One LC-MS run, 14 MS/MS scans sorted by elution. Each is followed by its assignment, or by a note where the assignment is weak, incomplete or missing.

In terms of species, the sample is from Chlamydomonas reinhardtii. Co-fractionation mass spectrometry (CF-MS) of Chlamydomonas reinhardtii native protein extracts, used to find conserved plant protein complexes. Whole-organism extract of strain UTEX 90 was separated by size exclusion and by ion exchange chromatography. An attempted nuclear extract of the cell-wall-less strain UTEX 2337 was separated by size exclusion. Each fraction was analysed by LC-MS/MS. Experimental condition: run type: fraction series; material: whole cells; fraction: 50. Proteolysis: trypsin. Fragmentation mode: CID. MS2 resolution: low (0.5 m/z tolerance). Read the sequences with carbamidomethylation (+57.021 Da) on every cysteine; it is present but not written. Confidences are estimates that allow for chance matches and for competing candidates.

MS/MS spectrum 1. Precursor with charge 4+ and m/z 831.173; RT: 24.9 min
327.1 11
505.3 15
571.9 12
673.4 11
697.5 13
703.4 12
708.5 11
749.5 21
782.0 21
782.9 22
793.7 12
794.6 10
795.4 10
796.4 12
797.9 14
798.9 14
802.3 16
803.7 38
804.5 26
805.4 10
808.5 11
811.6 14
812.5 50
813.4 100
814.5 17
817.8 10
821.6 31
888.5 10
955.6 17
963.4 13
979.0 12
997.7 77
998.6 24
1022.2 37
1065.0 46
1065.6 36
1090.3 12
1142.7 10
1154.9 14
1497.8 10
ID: KEEAAEAAAAAGEKPAEAKPEEPKEDAVTQVR isolated at M+1
Certainty: 99%
Fragment ions:
| m/z | ion |
|---|---|
| 673.4 | y6 |
| 1142.7 | y10 |
| 571.9 | y10^2+ |
| 1497.8 | y13 |
| 749.5 | y13^2+ |
| 997.7 | y18^2+ |
| 1154.9 | y21^2+ |
| 817.8 | y23^3+ |
| 888.5 | y26^3+ |
| 979.0 | y29^3+ |
| 1022.2 | y30^3+ |
| 1065.0 | y31^3+ |
| 1090.3 | b22^2+ |
| 802.3 | b24^3+ |

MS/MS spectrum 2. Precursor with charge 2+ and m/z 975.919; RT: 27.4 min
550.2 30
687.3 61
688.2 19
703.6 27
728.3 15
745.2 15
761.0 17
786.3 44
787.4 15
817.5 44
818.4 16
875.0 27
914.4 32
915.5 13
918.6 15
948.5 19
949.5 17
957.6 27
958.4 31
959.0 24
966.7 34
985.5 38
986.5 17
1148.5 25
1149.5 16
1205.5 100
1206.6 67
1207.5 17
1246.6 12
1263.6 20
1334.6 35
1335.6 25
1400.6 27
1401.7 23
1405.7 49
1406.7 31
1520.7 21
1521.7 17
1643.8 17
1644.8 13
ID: NSDLDAEGYAQVHNECK isolated at M+1
Certainty: 99%
Fragment ions:
| m/z | ion |
|---|---|
| 550.2 | y4 |
| 687.3 | y5 |
| 786.3 | y6 |
| 914.4 | y7 |
| 985.5 | y8 |
| 1148.5 | y9 |
| 1205.5 | y10 |
| 1334.6 | y11 |
| 1405.7 | y12 |
| 703.6 | y12^2+ |
| 1520.7 | y13 |
| 761.0 | y13^2+ |
| 817.5 | y14^2+ |
| 875.0 | y15^2+ |
| 918.6 | y16^2+ |
| 745.2 | b7 |
| 1263.6 | b12 |
| 1400.6 | b13 |
| 1643.8 | b15 |
| 728.3 | b7-NH3 |
| 1246.6 | b12-NH3 |
| 966.7 | parent-H2O^2+ |
| 688.2 | y5 isotope |
| 787.4 | y6 isotope |
| 915.5 | y7 isotope |
| 986.5 | y8 isotope |
| 1149.5 | y9 isotope |
| 1206.6 | y10 isotope |
| 1335.6 | y11 isotope |
| 1401.7 | b13 isotope |
| 1406.7 | y12 isotope |
| 1521.7 | y13 isotope |
| 1644.8 | b15 isotope |

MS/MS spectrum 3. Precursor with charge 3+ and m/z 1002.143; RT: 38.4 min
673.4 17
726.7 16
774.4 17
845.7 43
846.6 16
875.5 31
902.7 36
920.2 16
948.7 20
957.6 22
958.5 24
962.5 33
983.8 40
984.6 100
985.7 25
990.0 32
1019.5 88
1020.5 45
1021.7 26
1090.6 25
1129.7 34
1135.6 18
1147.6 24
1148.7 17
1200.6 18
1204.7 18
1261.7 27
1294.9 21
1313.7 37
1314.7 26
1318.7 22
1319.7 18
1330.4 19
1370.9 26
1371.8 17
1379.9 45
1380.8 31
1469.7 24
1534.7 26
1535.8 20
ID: GGGAGLASHYSNGALGVDTGGGGAGSTTDAAAVAR isolated at M+1
Certainty: 95%
Fragment ions:
| m/z | ion |
|---|---|
| 673.4 | y7 |
| 774.4 | y8 |
| 875.5 | y9 |
| 962.5 | y10 |
| 1019.5 | y11 |
| 1090.6 | y12 |
| 1147.6 | y13 |
| 1204.7 | y14 |
| 1261.7 | y15 |
| 1318.7 | y16 |
| 1534.7 | y18 |
| 845.7 | y20^2+ |
| 902.7 | y21^2+ |
| 958.5 | b11 |
| 1200.6 | b14 |
| 1313.7 | b15 |
| 1469.7 | b17 |
| 1294.9 | b31^2+ |
| 1330.4 | b32^2+ |
| 1379.9 | b33^2+ |
| 920.2 | b22-H2O^2+ |
| 948.7 | b23-H2O^2+ |
| 957.6 | b23^2+ or y23-H2O^2+ |
| 1129.7 | b13 or y13-H2O |
| 1370.9 | b33-H2O^2+ or b16 |
| 1020.5 | y11 isotope |
| 1314.7 | b15 isotope |
| 1319.7 | y16 isotope |
| 1535.8 | y18 isotope |

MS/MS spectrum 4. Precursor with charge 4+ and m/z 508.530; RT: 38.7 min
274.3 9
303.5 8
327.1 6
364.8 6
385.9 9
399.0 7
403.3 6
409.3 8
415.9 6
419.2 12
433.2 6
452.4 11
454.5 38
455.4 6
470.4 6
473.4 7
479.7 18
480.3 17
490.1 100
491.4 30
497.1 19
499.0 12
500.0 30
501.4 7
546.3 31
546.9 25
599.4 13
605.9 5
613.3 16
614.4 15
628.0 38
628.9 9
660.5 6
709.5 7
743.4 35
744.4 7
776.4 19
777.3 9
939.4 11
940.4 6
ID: DRVELYYLAHAGRPLTR isolated at M+1
Certainty: 90%
Fragment ions:
| m/z | ion |
|---|---|
| 385.9 | y7^2+ |
| 454.5 | y8^2+ |
| 490.1 | y9^2+ |
| 327.1 | y9^3+ |
| 546.3 | y10^2+ |
| 364.8 | y10^3+ |
| 628.0 | y11^2+ |
| 419.2 | y11^3+ |
| 709.5 | y12^2+ |
| 473.4 | y12^3+ |
| 500.0 | b4 |
| 613.3 | b5 |
| 776.4 | b6 |
| 939.4 | b7 |
| 470.4 | b7^2+ |
| 777.3 | b6 isotope |
| 940.4 | b7 isotope |

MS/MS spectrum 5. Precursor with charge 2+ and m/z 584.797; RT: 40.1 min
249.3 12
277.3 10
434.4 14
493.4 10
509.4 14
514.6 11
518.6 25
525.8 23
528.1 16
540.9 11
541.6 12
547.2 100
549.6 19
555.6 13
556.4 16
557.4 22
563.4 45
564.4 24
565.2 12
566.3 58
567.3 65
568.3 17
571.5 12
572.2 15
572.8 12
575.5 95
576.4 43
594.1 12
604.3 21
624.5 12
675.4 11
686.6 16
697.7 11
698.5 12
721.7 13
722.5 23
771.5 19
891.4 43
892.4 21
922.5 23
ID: YLTDAGLAMGR isolated at M+1
Certainty: 99%
Fragment ions:
| m/z | ion |
|---|---|
| 434.4 | y4 |
| 547.2 | y5 |
| 604.3 | y6 |
| 675.4 | y7 |
| 891.4 | y9 |
| 277.3 | b2 |
| 493.4 | b4 |
| 249.3 | a2 |
| 575.5 | parent-H2O^2+ |
| 892.4 | y9 isotope |

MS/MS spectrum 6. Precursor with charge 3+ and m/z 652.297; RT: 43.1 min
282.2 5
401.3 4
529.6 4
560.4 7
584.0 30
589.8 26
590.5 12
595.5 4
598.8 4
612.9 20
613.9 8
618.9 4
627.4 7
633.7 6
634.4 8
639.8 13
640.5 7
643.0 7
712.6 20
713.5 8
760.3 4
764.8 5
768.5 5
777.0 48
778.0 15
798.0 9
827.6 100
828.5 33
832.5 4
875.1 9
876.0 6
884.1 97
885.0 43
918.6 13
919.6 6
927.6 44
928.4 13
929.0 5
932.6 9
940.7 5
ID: VSLTEDPEFEMDPCKR isolated at M+2
Certainty: 90%
Fragment ions:
| m/z | ion |
|---|---|
| 560.4 | y4 |
| 712.6 | y11^2+ |
| 777.0 | y12^2+ |
| 827.6 | y13^2+ |
| 884.1 | y14^2+ |
| 589.8 | y14^3+ |
| 927.6 | y15^2+ |
| 401.3 | b4 |
| 639.8 | b11^2+ |
| 875.1 | y14-H2O^2+ |
| 282.2 | b3-H2O |
| 627.4 | b6-H2O |
| 918.6 | y15-H2O^2+ or y7-NH3 |

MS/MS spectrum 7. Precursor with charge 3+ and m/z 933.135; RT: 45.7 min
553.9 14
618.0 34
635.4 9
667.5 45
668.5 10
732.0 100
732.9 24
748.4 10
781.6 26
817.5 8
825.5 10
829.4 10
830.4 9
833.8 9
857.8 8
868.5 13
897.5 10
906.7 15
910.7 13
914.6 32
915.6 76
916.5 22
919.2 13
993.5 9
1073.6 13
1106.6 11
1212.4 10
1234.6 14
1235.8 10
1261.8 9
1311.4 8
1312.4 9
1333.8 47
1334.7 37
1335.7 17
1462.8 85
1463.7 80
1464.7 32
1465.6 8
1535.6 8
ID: KPAHEMLDALQVPYEDEGHYVVVR isolated at M+2
Certainty: 90%
Fragment ions:
| m/z | ion |
|---|---|
| 635.4 | y5 |
| 829.4 | y7 |
| 1073.6 | y9 |
| 1462.8 | y12 |
| 732.0 | y12^2+ |
| 781.6 | y13^2+ |
| 833.8 | y21^3+ |
| 857.8 | y22^3+ |
| 993.5 | b9 |
| 1106.6 | b10 |
| 553.9 | b10^2+ |
| 1234.6 | b11 |
| 618.0 | b11^2+ |
| 1333.8 | b12 |
| 667.5 | b12^2+ |
| 1212.4 | b21^2+ |
| 1261.8 | b22^2+ |
| 1311.4 | b23^2+ |
| 910.7 | b16-H2O^2+ |
| 1235.8 | b11 isotope |
| 1334.7 | b12 isotope |
| 1463.7 | y12 isotope |

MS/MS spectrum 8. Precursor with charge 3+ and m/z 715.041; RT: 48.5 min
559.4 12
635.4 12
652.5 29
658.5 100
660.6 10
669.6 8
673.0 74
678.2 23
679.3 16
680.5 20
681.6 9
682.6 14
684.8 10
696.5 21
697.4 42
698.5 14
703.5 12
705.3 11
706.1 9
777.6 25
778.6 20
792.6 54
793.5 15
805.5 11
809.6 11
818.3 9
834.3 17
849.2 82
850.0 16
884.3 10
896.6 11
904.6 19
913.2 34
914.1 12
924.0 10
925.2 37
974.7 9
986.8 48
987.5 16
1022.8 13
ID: VAFQLNDTHPTIAVAELM[Oxidation]R isolated at M+1
Certainty: 95%
Fragment ions:
| m/z | ion |
|---|---|
| 635.4 | y5 |
| 805.5 | y7 |
| 678.2 | y12^2+ |
| 792.6 | y14^2+ |
| 849.2 | y15^2+ |
| 913.2 | y16^2+ |
| 986.8 | y17^2+ |
| 559.4 | b5 |

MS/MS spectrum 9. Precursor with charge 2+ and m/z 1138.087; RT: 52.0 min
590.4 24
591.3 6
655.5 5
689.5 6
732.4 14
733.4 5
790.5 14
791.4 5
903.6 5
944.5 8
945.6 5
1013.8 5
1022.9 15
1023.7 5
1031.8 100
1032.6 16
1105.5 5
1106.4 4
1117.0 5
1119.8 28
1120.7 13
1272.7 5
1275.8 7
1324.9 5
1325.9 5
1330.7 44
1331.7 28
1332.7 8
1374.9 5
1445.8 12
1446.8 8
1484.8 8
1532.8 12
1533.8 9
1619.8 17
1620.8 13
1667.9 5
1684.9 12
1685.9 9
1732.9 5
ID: LVPTMLSSDPTNDITVGSASLR isolated at M+1
Certainty: 90%
Fragment ions:
| m/z | ion |
|---|---|
| 590.4 | y6 |
| 689.5 | y7 |
| 790.5 | y8 |
| 903.6 | y9 |
| 1330.7 | y13 |
| 1445.8 | y14 |
| 1532.8 | y15 |
| 1619.8 | y16 |
| 1732.9 | y17 |
| 1031.8 | y20^2+ |
| 655.5 | b6 |
| 944.5 | b9 |
| 1484.8 | b14 |
| 1684.9 | b16 |
| 1667.9 | b16-NH3 |
| 591.3 | y6 isotope |
| 791.4 | y8 isotope |
| 945.6 | b9 isotope |
| 1331.7 | y13 isotope |
| 1446.8 | y14 isotope |
| 1533.8 | y15 isotope |
| 1620.8 | y16 isotope |
| 1685.9 | b16 isotope |

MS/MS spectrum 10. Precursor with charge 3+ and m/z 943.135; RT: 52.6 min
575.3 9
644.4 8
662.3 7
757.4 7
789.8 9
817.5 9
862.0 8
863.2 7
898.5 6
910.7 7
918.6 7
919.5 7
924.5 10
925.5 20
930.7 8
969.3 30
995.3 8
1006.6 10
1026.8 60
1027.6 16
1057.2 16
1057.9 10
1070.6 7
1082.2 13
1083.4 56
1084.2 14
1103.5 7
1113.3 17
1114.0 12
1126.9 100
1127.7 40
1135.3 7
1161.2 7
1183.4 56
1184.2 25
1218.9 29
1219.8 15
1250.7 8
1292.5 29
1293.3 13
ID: DQFALSLDPVTAQAYHDATLPQEPAK isolated at M+1
Certainty: 50%
Close rivals: DQFALSLDPVTAQAYHDATLPQ[Deamidated]EPAK (30%); DQFALSLDPVTAQ[Deamidated]AYHDATLPQEPAK (10%)
Fragment ions (first sequence):
| m/z | ion |
|---|---|
| 969.3 | y18^2+ |
| 1026.8 | y19^2+ |
| 1083.4 | y20^2+ |
| 1126.9 | y21^2+ |
| 1183.4 | y22^2+ |
| 1218.9 | y23^2+ |
| 1292.5 | y24^2+ |
| 575.3 | b5 |
| 662.3 | b6 |
| 644.4 | b6-H2O |
| 757.4 | b7-H2O |
| 1070.6 | b20-H2O^2+ |
| 862.0 | y24^3+ or y16-H2O^2+ |

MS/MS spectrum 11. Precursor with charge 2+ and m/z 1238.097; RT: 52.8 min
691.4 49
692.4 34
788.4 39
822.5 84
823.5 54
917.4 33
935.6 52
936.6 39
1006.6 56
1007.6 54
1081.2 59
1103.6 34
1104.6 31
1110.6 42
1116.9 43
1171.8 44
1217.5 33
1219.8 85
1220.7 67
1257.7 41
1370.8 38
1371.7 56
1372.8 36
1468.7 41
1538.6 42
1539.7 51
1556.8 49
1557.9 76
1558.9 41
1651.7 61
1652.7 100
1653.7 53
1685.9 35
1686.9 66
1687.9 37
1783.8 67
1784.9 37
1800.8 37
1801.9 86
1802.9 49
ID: GGQASGSKDEWNSYAIMGGFALVK isolated at M+2
Certainty: 90%
Fragment ions:
| m/z | ion |
|---|---|
| 691.4 | y7 |
| 822.5 | y8 |
| 935.6 | y9 |
| 1006.6 | y10 |
| 1370.8 | y13 |
| 1556.8 | y14 |
| 1685.9 | y15 |
| 1800.8 | y16 |
| 788.4 | b9 |
| 917.4 | b10 |
| 1103.6 | b11 |
| 1217.5 | b12 |
| 1538.6 | b15 |
| 1651.7 | b16 |
| 823.5 | y8 isotope |
| 936.6 | y9 isotope |

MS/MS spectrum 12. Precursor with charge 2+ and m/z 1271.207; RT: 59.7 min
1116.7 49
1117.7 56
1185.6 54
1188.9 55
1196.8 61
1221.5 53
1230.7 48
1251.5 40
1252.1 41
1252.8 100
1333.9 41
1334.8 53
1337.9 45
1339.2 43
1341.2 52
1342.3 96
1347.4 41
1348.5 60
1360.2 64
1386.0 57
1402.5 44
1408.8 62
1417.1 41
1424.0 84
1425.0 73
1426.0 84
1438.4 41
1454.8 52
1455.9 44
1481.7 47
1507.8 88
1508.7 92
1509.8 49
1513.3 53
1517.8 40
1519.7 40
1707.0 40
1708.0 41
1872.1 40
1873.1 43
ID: LGHNFVGTEQLLLGLIGESTGIAAK isolated at M+3
Certainty: 45%
Fragment ions:
| m/z | ion |
|---|---|
| 1116.7 | y12 |
| 1455.9 | y15 |
| 1196.8 | b11 or b24^2+ |

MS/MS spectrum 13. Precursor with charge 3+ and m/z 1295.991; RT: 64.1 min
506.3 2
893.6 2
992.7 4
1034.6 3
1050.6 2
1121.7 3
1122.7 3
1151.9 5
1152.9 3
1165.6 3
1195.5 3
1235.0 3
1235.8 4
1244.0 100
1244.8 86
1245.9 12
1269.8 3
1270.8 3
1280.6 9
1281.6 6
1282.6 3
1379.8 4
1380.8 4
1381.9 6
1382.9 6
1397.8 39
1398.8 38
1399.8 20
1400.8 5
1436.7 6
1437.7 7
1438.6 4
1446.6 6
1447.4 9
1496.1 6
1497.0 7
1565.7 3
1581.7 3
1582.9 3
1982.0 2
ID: GVQPLLDAVVEYLPSPLDIEAVQ[Deamidated]GVDMNDAEVSMIR isolated at M+2
Certainty: 50%
Close rivals: GVQPLLDAVVEYLPSPLDIEAVQGVDMNDAEVSMIR isolated at M+3 (30%); GVQPLLDAVVEYLPSPLDIEAVQGVDMN[Deamidated]DAEVSMIR isolated at M+2 (10%)
Fragment ions (first sequence):
| m/z | ion |
|---|---|
| 506.3 | y4 |
| 1034.6 | y9 |
| 1165.6 | y10 |
| 1280.6 | y11 |
| 1436.7 | y13 |
| 1565.7 | y14 |
| 1195.5 | y22^2+ |
| 1244.0 | y23^2+ |
| 1446.6 | y26^2+ |
| 893.6 | b9 |
| 992.7 | b10 |
| 1121.7 | b11 |
| 1397.8 | b13 |
| 1437.7 | y26-H2O^2+ |
| 1380.8 | b13-NH3 |
| 1122.7 | b11 isotope |
| 1281.6 | y11 isotope |
| 1398.8 | b13 isotope |

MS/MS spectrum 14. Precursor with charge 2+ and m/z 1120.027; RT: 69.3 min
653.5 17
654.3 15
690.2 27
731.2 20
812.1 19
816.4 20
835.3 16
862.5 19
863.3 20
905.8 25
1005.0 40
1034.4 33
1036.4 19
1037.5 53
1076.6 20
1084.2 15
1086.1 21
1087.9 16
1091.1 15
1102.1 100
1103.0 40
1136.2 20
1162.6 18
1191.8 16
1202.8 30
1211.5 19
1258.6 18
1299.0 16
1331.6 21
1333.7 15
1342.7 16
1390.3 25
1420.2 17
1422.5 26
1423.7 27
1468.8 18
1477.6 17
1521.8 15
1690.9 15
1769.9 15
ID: CFLELMLEGEEAYTTYLR isolated at M+1
Certainty: 60%
Fragment ions:
| m/z | ion |
|---|---|
| 653.5 | y5 |
| 816.4 | y6 |
| 1202.8 | y10 |
| 1331.6 | y11 |
| 1036.4 | b8 |
| 1422.5 | b12 |
| 1333.7 | b11-H2O |
| 1769.9 | b15-H2O |
| 1423.7 | b12 isotope |